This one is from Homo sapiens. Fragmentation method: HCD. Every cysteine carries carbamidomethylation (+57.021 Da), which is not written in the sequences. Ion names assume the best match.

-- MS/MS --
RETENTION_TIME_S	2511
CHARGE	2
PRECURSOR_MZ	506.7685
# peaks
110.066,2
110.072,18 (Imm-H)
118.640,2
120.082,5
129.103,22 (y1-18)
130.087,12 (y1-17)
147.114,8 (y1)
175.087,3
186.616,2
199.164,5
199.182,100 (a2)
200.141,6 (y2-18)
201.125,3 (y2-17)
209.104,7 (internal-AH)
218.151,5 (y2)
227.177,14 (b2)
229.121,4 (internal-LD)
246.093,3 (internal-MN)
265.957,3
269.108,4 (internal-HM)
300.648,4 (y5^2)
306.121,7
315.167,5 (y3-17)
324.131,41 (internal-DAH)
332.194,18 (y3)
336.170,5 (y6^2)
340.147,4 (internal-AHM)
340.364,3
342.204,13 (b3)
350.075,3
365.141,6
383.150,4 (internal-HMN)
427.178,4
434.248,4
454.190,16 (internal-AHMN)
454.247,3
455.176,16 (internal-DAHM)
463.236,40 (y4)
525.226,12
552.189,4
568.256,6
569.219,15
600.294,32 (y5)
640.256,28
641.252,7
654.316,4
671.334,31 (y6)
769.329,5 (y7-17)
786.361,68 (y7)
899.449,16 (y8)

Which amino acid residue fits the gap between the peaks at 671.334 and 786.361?
The observed gap, 115.027, agrees with the residue mass of aspartate (D), 115.027.

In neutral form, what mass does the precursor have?
In daltons, 1011.522, from (m/z − 1.00728) × 2.

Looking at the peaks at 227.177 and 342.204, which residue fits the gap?
Taking the difference yields 115.027, in agreement with aspartate (D), residue mass 115.027.

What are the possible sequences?
* LLDAHMNAK (very strong)

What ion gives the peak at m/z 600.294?
Identity of m/z 600.294: y5 - the last 5 residues (HMNAK), charge 1+.

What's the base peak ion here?
m/z 199.182: a2, the first 2 residues (LL), charge 1+, minus CO.